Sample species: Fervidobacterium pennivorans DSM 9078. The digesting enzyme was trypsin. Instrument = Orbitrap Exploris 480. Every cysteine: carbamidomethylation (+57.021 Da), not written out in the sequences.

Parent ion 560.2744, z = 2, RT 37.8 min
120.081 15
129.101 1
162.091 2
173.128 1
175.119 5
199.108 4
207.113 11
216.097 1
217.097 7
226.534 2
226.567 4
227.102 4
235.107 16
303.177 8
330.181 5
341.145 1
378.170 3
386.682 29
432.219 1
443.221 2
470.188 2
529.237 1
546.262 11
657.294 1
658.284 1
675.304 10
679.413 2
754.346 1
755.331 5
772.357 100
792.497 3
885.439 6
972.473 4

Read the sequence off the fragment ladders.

Converting the precursor at m/z 560.2744 (2+) to neutral mass gives 1118.534 Da.

y-ion ladder, read starting at the C-terminus, from H2O plus a proton (19.018):
y1 175.119: +156.101 = R
y2 303.177: +128.058 = Q
y3 432.219: +129.042 = E
y4 546.262: +114.043 = N
y5 675.304: +129.042 = E
y6 772.357: +97.053 = P
y7 885.439: +113.082 = L/I
y8 972.473: +87.034 = S
Subtracting the last y ion from MH+: 147.07 = F

matched_peptide = FSIPENEQR; calculated_mass = 1118.536 Da. The ladders do not distinguish L from I.

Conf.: 0.99
Fragment ions: y6 at 772.357; y6++ at 386.682; b2 at 235.107; immonium F at 120.081; y4 at 546.262; a2 at 207.113; y5 at 675.304; y2 at 303.177; b2-H2O at 217.097; y7 at 885.439; y1 at 175.119; b3-H2O at 330.181; y6-NH3 at 755.331; y8 at 972.473; int(PE) at 227.102; int(PE-CO) at 199.108; y6-NH3++ at 378.170; int(PENE) at 470.188; y7++ at 443.221; int(PEN) at 341.145; y5-H2O at 657.294; y4-NH3 at 529.237; y5-NH3 at 658.284; y3 at 432.219; y6-H2O at 754.346